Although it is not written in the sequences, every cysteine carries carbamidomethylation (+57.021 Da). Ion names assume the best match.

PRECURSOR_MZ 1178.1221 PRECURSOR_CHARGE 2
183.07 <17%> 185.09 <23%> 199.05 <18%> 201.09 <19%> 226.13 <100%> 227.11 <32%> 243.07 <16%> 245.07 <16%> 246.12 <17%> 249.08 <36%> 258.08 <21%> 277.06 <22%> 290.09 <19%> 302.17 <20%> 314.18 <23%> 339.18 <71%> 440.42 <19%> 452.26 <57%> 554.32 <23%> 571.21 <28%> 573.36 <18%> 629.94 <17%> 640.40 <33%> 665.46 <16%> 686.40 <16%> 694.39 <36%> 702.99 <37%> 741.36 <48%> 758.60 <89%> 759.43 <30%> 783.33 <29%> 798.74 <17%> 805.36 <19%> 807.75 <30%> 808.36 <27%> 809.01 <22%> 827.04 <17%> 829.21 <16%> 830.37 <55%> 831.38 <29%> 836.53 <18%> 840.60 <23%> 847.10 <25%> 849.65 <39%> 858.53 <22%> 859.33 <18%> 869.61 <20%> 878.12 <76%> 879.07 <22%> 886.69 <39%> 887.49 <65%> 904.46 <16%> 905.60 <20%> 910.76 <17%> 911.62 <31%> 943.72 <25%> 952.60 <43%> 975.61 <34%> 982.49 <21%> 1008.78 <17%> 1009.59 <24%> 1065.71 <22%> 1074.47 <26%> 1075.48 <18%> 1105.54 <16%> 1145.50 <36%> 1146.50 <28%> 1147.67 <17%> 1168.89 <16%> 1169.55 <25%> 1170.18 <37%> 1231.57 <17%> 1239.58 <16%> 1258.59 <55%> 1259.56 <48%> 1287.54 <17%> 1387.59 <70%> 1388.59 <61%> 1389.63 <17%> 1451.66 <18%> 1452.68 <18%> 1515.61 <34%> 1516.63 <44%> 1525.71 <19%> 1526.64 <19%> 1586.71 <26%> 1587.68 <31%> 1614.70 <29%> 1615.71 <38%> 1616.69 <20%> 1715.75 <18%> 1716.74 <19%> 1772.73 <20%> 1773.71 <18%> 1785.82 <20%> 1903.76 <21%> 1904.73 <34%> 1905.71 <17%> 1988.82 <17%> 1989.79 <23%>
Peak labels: 226.13 -> y2+, 249.08 -> a2+, 277.06 -> b2+, 339.18 -> y3+, 452.26 -> y4+, 629.94 -> b10++, 640.40 -> y6+, 694.39 -> b11++, 741.36 -> y7+, 758.60 -> b12++, 830.37 -> b6+, 831.38 -> b6+ iso1, 858.53 -> b14++, 952.60 -> b16++, 975.61 -> y17++, 1065.71 -> b18++, 1074.47 -> b8+, 1075.48 -> b8+ iso1, 1145.50 -> b9+, 1146.50 -> b9+ iso1, 1168.89 -> parent-H2O++, 1258.59 -> b10+, 1259.56 -> b10+ iso1, 1387.59 -> b11+, 1388.59 -> b11+ iso1, 1515.61 -> b12+, 1525.71 -> y14+, 1526.64 -> y14+ iso1, 1586.71 -> a13+, 1614.70 -> b13+, 1715.75 -> b14+, 1716.74 -> b14+ iso1, 1772.73 -> b15+, 1773.71 -> b15+ iso1, 1903.76 -> b16+
Leading candidate: YLEEER[Label:13C(6)15N(4)]PFAIEQVTGMLLAK[Label:13C(6)15N(2)] (confident, 99%)
Chemical formula: C94[13C]12H169N19[15N]6O32S
Monoisotopic mass: 2354.2311 Da
Error: -0.6 ppm
Matched intensity: 45%
Backbone bonds with an ion: 14 of 19
Precursor neutral mass: 2354.230 Da

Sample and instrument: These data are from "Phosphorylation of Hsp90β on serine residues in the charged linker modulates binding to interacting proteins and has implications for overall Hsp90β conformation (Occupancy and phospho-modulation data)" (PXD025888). Sample origin: Homo sapiens. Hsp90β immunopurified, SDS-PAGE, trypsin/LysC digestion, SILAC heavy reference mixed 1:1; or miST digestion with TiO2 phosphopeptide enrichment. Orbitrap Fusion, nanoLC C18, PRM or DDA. The measurements were made on Orbitrap Fusion. Fragments were measured at unit resolution, so match them within 0.5 m/z.